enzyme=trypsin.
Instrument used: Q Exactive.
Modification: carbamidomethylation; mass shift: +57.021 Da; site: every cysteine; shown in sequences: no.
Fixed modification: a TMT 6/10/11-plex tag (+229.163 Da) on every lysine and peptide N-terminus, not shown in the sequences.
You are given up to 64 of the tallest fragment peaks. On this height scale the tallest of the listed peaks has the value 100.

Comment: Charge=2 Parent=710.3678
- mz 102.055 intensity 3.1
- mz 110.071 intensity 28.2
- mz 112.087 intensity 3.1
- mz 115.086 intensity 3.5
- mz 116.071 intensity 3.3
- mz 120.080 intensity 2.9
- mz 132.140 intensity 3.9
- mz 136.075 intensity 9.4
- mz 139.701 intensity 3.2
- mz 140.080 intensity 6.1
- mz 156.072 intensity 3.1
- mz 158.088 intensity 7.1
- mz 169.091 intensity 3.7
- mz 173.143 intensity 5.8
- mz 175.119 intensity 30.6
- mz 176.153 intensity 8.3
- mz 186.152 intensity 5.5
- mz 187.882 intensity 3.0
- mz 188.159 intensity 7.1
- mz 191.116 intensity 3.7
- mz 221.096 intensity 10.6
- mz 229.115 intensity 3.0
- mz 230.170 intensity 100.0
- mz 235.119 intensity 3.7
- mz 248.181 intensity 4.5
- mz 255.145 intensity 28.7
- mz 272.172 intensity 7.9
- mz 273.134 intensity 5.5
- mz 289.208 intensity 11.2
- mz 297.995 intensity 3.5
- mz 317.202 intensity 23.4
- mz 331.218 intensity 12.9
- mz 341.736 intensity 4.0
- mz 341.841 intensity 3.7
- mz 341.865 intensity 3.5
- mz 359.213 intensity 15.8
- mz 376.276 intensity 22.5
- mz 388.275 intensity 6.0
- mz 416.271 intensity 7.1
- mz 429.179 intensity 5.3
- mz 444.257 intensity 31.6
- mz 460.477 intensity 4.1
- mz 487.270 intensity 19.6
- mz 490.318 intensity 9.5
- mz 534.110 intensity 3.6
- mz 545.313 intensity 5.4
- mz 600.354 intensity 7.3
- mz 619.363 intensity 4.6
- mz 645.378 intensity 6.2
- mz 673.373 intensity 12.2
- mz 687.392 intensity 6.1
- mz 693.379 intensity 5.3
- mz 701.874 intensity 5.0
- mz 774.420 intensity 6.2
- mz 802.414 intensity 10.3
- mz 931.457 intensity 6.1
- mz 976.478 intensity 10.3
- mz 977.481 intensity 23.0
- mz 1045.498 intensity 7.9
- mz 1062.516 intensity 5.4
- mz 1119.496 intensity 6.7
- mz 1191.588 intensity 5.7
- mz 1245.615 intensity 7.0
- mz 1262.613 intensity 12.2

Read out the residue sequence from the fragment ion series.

At charge 2+, a precursor m/z of 710.3678 gives a neutral mass of 1418.721 Da.

In the y series, reading runs from the C-terminus and begins at water plus a proton (19.018):
y1 175.119: +156.101 = R
y2 272.172: +97.053 = P
y4 444.257: +172.085 = a gap (could be A + T, in either order)
Gap between the last y ion and the whole peptide (MH+): 975.47 = residues not identified by this step

The b series goes from the N-terminus, and its starting value is a proton (1.007):
b1 359.213: +358.206 = E with the terminal +229.16
b2 487.270: +128.057 = Q
b3 600.354: +113.084 = L/I
b4 687.392: +87.038 = S
b5 774.420: +87.028 = S
b7 976.478: +202.058 = a gap (could be A + M, or D + S, in either order)
b? 1245.615: +269.137 = residues not identified by this step
Delta mass, final b ion to full peptide (MH+ minus water): 156.10 = R

These steps get as far as EQLSS[gap 202.058][gap 172.085]PR, leaving the gaps open. Any L could be I.

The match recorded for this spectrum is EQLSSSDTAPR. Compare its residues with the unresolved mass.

SD weighs 202.059, for the gap of 202.058.
TA weighs 172.085, for the gap of 172.085.
The whole peptide comes to 1418.720 Da, against 1418.721 measured.

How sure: 0.99
Fragment assignments:
175.119 → y1
272.172 → y2
444.257 → y4
359.213 → b1
487.270 → b2
600.354 → b3
687.392 → b4
774.420 → b5
976.478 → b7
1245.615 → b10
255.145 → y2-NH3
331.218 → a1
102.055 → imm. E
112.087 → imm. R-NH3
230.170 → tag ion